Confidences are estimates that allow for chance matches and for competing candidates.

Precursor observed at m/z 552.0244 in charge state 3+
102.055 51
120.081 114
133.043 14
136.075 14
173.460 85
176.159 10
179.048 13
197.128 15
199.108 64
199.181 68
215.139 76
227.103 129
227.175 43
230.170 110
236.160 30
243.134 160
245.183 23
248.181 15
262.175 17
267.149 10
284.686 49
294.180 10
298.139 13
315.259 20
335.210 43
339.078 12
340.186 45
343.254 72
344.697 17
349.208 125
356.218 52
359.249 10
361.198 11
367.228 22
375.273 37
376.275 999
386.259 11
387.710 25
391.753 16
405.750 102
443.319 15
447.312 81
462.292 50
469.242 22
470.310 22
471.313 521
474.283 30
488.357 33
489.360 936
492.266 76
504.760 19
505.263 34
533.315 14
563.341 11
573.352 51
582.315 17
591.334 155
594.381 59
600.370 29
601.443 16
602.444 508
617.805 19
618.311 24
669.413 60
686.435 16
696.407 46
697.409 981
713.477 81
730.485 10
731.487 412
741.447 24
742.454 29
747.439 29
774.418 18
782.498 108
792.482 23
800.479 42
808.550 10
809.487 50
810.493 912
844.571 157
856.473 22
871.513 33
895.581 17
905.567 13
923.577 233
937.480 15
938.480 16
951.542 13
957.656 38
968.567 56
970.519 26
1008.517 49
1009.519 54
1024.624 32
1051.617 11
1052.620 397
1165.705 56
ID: [+229.1629]-IQPEILELIK[+229.1629] (confidence 99%)
Mass error: +1.9 ppm | Explained intensity: 78% | Backbone bonds with an ion: 8 of 9
Peak annotations: imm(E) (102.055); int. PE-CO (199.108); int. IL-CO (199.181); int. EI-CO (215.139); int. PE (227.103); int. IL (227.175); cleaved tag (230.170); int. EI (243.134); y2++ (245.183); a1+ (315.259); int. PEI (340.186); b1+ (343.254); int. EIL (356.218); y1-NH3+ (359.249); y1+ (376.275); a2+ (443.319); b2+ (471.313); y2+ (489.360); int. PEILE (582.315); y3+ (602.444); a4+ (669.413); b4+ (697.409); y4-H2O+ (713.477); y4+ (731.487); a5+ (782.498); b5-H2O+ (792.482); b5+ (810.493); y5+ (844.571); a6+ (895.581); b6-H2O+ (905.567); b6+ (923.577); y6+ (957.656); a7+ (1024.624); b7+ (1052.620); b8+ (1165.705)
Probably mixed in: [+229.1629]-FDVPPANLVLWR (3+), giving y2+ (361.198); y3+ (474.283); b2+ (492.266); y4+ (573.352); b3+ (591.334); y5+ (686.435); y6+ (800.479); b6+ (856.473); y7+ (871.513); y8+ (968.567); b7+ (970.519)

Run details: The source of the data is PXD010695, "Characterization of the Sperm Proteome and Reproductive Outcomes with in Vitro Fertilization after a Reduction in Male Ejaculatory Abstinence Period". The material is from Homo sapiens. Sample conditions: material: sperm from semen; clinical group: normal. The enzyme used for digestion was trypsin. Spectra were recorded on Orbitrap Fusion using HCD fragmentation.